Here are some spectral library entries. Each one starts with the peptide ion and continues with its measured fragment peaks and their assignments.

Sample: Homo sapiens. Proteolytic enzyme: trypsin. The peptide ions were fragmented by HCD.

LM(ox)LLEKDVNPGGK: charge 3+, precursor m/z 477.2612
129.102 87 (y1-18)
169.133 14
175.118 10
180.101 100
197.128 23 (b2-64)
199.180 18 (internal LL-28)
204.134 12 (y2)
215.138 12 (internal LE-28)
216.133 10
227.175 12 (internal LL)
231.097 8
233.131 10 (a2)
240.133 11
243.133 12 (internal LE)
244.100 14
261.126 37 (b2)
261.155 10 (y3)
358.207 69 (y4)
374.209 18 (b3)
400.265 11
404.224 17
407.723 11 (y8^2)
446.243 8
453.797 7
455.928 28 (precursor-64^3)
463.239 13 (y9-18^2)
472.248 29 (y5)
502.785 9
518.317 11
528.786 32 (y10^2)
566.339 35
568.841 10
571.312 11 (y6)
585.328 71 (y11^2)
626.846 19 (y12-64^2)
658.845 41 (y12^2)
664.315 11
686.344 29 (y7)
814.439 18 (y8)
943.481 22 (y9)
Confidence: secure